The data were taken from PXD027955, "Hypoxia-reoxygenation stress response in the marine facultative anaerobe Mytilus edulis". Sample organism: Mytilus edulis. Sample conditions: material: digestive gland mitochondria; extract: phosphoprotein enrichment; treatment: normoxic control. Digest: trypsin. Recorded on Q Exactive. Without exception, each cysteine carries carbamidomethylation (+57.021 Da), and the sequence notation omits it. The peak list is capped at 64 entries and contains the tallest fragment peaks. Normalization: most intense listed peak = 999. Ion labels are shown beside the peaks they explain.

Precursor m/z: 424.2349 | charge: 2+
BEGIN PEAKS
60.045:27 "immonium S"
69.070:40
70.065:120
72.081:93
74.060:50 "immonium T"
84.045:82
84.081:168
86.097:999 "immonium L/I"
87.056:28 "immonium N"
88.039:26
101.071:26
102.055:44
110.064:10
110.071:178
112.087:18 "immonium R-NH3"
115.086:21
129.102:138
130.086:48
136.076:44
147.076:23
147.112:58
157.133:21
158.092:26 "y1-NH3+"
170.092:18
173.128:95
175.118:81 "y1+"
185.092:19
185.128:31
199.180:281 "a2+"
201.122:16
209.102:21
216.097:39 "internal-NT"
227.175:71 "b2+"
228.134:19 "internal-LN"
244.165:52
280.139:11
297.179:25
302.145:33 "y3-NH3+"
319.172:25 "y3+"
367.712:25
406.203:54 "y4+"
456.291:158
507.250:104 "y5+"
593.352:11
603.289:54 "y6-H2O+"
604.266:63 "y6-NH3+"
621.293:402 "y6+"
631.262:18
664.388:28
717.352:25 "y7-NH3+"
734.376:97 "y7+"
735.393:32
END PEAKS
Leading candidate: ILNTSSGR
Probability correct: 99%
PTMs: none | Molecular formula: C34H62N12O13 | Matched intensity: 59% | Protein: 3-hydroxyisobutyrate dehydrogenase (MEDL_69258, A0A8S3VNM0) | Residues: 208-215 | Residues whose order the peaks leave open: S6-G7